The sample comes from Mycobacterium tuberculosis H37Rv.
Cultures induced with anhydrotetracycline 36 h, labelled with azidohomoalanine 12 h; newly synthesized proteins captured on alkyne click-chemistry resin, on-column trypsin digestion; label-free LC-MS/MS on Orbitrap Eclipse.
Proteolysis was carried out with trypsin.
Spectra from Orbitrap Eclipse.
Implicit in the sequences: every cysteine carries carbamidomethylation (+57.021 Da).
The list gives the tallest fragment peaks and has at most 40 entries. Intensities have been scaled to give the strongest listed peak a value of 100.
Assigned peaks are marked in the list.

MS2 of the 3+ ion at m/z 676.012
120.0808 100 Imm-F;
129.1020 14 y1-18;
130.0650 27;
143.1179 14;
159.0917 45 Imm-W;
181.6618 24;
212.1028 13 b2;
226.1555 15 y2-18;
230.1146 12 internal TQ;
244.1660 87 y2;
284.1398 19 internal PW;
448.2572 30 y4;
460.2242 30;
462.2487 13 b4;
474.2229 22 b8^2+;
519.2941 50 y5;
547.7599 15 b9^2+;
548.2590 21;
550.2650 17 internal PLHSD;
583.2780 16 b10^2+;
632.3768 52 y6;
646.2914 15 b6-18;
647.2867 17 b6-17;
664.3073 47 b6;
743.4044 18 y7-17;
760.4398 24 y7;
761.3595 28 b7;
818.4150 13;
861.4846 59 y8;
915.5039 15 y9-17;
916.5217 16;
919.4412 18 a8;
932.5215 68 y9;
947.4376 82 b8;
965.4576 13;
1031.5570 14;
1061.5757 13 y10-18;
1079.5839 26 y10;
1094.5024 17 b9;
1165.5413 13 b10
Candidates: {"NPLHSDPWFATQLAGFPK": "firm"}
Bonds covered: 12 of 17
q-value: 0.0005
From protein: 3-hydroxyacyl-thioester dehydratase Y (htdY, I6YBZ8)
Residues: 188-205
Residues whose order the peaks leave open: N1-P2, L3-H4, S5-D6, G15-F16, P17-K18